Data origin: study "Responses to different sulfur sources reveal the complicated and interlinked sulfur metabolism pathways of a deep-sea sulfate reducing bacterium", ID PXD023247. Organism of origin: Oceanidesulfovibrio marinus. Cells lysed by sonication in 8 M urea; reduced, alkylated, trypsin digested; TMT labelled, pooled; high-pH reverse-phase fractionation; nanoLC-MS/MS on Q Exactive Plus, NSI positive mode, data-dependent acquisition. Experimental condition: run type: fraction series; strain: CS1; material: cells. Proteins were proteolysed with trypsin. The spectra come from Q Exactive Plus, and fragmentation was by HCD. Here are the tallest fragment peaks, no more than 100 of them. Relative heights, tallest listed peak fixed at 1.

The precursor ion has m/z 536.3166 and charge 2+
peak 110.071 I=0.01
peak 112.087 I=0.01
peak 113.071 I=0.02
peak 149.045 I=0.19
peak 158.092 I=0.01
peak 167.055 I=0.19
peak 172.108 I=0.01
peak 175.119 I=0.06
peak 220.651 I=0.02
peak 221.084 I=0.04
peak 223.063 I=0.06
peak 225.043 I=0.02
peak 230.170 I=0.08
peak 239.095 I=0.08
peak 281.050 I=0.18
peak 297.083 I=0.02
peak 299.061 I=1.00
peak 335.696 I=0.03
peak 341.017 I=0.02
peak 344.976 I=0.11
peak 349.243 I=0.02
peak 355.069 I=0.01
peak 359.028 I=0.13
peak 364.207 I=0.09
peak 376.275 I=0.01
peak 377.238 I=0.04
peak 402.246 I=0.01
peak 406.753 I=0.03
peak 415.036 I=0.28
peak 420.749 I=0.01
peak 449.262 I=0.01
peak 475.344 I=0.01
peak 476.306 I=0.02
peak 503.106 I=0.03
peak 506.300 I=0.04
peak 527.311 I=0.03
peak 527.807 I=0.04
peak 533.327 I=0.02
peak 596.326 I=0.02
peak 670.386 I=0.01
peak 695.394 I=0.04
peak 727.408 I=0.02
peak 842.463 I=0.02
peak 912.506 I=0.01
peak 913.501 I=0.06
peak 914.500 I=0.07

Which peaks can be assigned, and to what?
ion	m/z
y1	175.119
y4	402.246
y6	596.326
y7	695.394
b1	377.238
b2	476.306
b3	533.327
b4	670.386
b4^2+	335.696
b5	727.408
b5^2+	364.207
b6^2+	420.749
b7^2+	449.262
y1-NH3	158.092
a1	349.243
precursor-H2O^2+	527.311
precursor-NH3^2+	527.807
immonium H	110.071
immonium R-NH3	112.087
cleaved tag	230.170

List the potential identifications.
(tmt)-FVGHGIGR
Confidence in the match: confident, 99%

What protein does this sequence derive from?
Methionine aminopeptidase (map, A0A6P1ZDX2), residues 171 to 178.

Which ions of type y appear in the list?
y1, y4, y6 and y7.

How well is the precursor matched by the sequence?
Error in ppm: -0.1 (calculated m/z 536.3167).